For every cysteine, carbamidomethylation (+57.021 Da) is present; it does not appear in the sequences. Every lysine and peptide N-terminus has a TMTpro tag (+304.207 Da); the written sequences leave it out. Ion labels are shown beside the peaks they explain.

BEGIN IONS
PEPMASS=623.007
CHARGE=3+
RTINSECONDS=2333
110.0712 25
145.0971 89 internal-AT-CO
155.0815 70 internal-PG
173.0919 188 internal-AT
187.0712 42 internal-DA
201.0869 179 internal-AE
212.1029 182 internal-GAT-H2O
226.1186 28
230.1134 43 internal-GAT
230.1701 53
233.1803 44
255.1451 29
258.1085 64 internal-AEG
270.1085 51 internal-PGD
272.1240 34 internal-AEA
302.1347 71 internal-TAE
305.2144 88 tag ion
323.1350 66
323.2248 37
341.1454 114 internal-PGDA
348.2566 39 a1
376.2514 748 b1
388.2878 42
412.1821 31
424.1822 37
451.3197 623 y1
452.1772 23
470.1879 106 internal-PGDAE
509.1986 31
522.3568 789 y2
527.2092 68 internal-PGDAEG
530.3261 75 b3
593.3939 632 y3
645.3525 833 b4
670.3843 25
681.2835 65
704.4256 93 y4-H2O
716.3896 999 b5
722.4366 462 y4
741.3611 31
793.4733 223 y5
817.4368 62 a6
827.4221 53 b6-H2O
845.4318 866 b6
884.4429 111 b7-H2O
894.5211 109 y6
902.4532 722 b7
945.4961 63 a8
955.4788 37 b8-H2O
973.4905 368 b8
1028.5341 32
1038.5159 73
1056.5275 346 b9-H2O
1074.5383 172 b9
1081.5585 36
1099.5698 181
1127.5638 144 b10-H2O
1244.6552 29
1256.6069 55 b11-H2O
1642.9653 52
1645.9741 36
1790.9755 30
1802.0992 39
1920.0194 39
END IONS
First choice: APGDAEGATAEAAK (prob. 0.99)
Chemical formula: C67[13C]14H133N17[15N]4O28; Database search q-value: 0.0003; Protein: Cortactin-binding protein 2 (Cttnbp2, Q2IBD4); Taxon: Rattus norvegicus; Residues whose order the peaks leave open: P2-G3

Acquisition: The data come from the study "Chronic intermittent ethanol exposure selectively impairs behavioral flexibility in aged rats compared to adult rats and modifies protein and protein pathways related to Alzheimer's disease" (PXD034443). The sample analysed here came from Rattus norvegicus. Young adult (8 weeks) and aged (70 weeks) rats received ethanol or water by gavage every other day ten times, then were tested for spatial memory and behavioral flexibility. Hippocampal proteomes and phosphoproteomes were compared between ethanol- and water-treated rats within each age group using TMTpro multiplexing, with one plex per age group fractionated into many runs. Experimental condition: material: hippocampus; time: aged (70 weeks old at start); tmt mix: ethanol gavage and water gavage rats; fraction: 13. Proteins were proteolysed with trypsin. Instrument of acquisition: Q Exactive HF.